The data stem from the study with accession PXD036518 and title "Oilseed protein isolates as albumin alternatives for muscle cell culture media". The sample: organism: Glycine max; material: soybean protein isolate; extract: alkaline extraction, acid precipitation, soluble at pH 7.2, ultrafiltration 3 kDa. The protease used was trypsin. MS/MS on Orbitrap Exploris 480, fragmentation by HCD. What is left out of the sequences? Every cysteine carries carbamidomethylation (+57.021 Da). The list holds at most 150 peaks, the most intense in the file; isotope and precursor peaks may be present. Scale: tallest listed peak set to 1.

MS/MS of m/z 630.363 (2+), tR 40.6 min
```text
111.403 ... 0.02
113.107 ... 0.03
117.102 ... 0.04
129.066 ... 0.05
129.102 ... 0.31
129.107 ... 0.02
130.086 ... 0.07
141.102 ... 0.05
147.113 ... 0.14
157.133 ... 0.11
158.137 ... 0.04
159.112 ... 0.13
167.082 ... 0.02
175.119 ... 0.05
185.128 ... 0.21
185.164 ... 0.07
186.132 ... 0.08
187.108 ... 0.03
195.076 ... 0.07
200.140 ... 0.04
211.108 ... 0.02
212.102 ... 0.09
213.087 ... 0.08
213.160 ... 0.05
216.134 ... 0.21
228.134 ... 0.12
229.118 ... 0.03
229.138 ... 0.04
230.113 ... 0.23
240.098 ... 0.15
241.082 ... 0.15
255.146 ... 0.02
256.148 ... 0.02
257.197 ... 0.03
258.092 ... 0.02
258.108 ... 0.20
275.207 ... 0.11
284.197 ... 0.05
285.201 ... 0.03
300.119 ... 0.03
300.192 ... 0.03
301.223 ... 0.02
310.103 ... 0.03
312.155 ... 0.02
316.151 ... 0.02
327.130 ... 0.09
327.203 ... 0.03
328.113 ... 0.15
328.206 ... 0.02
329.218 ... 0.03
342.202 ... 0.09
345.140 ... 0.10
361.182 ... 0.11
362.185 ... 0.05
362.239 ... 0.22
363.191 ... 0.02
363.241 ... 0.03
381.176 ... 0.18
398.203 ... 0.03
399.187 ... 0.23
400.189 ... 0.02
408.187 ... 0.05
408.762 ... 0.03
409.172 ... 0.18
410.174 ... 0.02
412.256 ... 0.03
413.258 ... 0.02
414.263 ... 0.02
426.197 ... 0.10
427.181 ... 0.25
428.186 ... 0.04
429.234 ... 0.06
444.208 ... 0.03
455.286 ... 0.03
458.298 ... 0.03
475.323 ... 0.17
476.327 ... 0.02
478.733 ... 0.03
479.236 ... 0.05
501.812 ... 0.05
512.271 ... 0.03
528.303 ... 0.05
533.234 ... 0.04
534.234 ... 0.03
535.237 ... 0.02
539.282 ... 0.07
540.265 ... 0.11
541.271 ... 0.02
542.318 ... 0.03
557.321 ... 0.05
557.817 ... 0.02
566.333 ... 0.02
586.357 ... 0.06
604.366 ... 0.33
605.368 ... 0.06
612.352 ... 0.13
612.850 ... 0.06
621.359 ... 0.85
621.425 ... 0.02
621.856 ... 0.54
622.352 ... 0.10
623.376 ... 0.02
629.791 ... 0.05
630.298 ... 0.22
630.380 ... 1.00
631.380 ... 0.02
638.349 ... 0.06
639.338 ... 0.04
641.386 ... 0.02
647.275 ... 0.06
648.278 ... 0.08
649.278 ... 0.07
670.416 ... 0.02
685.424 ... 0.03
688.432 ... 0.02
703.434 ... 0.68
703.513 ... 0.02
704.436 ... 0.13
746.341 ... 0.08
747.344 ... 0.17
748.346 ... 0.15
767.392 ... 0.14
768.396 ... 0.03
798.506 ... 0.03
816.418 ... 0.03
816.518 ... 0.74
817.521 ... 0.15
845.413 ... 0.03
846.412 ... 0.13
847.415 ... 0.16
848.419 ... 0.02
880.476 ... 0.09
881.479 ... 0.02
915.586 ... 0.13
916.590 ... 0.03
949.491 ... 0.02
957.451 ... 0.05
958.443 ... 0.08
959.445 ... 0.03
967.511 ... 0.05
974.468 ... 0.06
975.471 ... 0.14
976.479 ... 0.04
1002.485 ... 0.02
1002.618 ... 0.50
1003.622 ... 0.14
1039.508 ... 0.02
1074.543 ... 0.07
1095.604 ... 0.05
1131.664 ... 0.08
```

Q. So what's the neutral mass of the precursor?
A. Taking the proton mass 1.00728 off the m/z and then multiplying by 2 gives 1258.711 Da.

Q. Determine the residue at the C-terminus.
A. Lysine, symbol K.

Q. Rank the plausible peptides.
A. QESVIVEISKK
Posterior probability: 99%
Runners-up: none close

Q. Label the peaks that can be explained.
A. 147.11 y1; 275.21 y2; 362.24 y3; 475.32 y4; 604.37 y5; 703.43 y6; 816.52 y7; 408.76 y7^2+; 915.59 y8; 458.30 y8^2+; 1002.62 y9; 501.81 y9^2+; 1131.66 y10; 566.33 y10^2+; 258.11 b2; 345.14 b3; 444.21 b4; 129.10 y1-H2O; 130.09 y1-NH3; 257.20 y2-H2O; 586.36 y5-H2O; 685.42 y6-H2O; 798.51 y7-H2O; 240.10 b2-H2O; 241.08 b2-NH3; 327.13 b3-H2O; 328.11 b3-NH3; 426.20 b4-H2O; 427.18 b4-NH3; 539.28 b5-H2O; 540.27 b5-NH3; 638.35 b6-H2O; 639.34 b6-NH3; 767.39 b7-H2O; 880.48 b8-H2O; 967.51 b9-H2O; 1095.60 b10-H2O; 230.11 a2; 621.36 precursor-H2O^2+; 159.11 int. SV-CO; 185.16 int. VI-CO; 187.11 int. SV; 211.11 int. VE-H2O; 213.16 int. VI; 216.13 int. SK; 229.12 int. VE; 300.19 int. SVI; 316.15 int. ESV; 329.22 int. ISK; 342.20 int. IVE; 429.23 int. ESVI; 455.29 int. IVEI; 363.24 y3 iso1; 428.19 b4-NH3 iso1; 476.33 y4 iso1; 541.27 b5-NH3 iso1; 605.37 y5 iso1; 621.86 precursor-H2O^2+ iso1; 622.35 precursor-H2O^2+ iso2; 704.44 y6 iso1; 768.40 b7-H2O iso1; 817.52 y7 iso1; 881.48 b8-H2O iso1; 916.59 y8 iso1; 1003.62 y9 iso1

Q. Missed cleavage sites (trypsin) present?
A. The peptide has 1, after K10.

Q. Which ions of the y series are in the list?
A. y1, y2, y3, y4, y5, y6, y7, y8, y9 and y10.